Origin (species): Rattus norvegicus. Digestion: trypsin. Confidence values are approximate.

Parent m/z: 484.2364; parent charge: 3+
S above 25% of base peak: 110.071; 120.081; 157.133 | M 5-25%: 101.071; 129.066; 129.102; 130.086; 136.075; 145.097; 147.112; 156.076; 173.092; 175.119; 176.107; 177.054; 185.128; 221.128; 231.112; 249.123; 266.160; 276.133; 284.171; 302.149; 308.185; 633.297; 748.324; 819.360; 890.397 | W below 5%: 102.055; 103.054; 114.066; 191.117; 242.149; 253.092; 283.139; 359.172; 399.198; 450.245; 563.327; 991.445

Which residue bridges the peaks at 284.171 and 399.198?
Gap 115.027: aspartate (D), residue mass 115.027.

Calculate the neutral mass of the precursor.
1449.687 Da; that is (m/z − 1.00728) times 3.

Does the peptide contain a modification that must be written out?
No, none to report.

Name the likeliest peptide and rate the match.
AIGAFTAADSFDHK
Conf.: 99%

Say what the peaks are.
| m/z | ion |
|---|---|
| 101.07 | GA-CO internal |
| 110.07 | immonium H |
| 120.08 | immonium F |
| 129.07 | GA internal |
| 129.10 | y1-H2O |
| 130.09 | y1-NH3 |
| 145.10 | TA-CO internal |
| 147.11 | y1 |
| 157.13 | a2 |
| 173.09 | TA internal |
| 185.13 | b2 |
| 221.13 | FT-CO internal |
| 231.11 | FT-H2O internal |
| 242.15 | b3 |
| 249.12 | FT internal |
| 253.09 | DH internal |
| 266.16 | y2-H2O |
| 276.13 | GAF internal |
| 284.17 | y2 |
| 399.20 | y3 |
| 633.30 | y5 |
| 748.32 | y6 |
| 819.36 | y7 |
| 890.40 | y8 |
| 991.45 | y9 |

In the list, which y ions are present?
y1, y2, y3, y5, y6, y7, y8 and y9.

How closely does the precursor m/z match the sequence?
Calculated m/z 484.2369 implies an error of -1.0 ppm.

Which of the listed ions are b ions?
b2 and b3.

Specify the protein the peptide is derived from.
Parvalbumin alpha (Pvalb, P02625), residues 15 to 28.